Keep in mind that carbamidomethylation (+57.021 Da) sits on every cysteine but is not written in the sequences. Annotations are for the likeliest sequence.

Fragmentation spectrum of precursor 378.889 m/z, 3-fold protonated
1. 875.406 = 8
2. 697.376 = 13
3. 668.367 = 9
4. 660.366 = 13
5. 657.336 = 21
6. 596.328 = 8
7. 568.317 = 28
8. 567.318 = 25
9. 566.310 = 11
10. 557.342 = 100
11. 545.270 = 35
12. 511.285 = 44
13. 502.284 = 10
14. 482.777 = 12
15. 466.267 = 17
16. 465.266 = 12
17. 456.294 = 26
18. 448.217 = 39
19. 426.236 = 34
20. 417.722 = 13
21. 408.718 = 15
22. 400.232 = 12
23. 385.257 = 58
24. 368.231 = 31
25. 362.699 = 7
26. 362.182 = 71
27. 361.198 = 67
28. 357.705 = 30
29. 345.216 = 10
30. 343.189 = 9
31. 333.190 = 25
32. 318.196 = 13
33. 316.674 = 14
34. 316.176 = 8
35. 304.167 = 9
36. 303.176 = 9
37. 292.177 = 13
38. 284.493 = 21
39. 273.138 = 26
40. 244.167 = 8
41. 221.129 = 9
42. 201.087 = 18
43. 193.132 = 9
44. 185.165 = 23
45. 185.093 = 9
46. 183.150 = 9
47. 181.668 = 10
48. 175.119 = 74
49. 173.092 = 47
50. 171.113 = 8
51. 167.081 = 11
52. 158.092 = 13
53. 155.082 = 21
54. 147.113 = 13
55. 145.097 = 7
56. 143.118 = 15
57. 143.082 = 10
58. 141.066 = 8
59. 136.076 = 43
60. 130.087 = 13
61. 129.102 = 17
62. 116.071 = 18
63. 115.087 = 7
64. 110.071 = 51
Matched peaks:
- 175.12: y1
- 303.18: y2
- 400.23: y3
- 357.71: y6^2
- 426.24: y7^2
- 284.49: y7^3
- 482.78: y8^2
- 511.29: y9^2
- 171.11: b2
- 158.09: y1-NH3
- 596.33: y5-NH3
- 697.38: y6-NH3
- 417.72: y7-NH3^2
- 502.28: y9-H2O^2
- 143.12: a2
- 110.07: immonium H
Candidate peptides:
1) IGIHTGRPQR (firm)
Chemical formula: C48H83N19O13
Monoisotopic mass: 1133.6418 Da
Intensity explained: 26%
Backbone bonds with an ion: 7 of 9
Source protein: Adenylate cyclase (ATP pyrophosphate-lyase) (Adenylyl cyclase) (Rv1647, P94982)
Protein positions: 216-225
Organism: Mycobacterium tuberculosis
Precursor neutral mass: 1133.645 Da
Residues the ladder does not order: T5-R7

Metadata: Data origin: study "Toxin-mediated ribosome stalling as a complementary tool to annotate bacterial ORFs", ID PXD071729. The analysed material came from Mycobacterium tuberculosis H37Rv. Digested with trypsin. Instrument | Orbitrap Eclipse.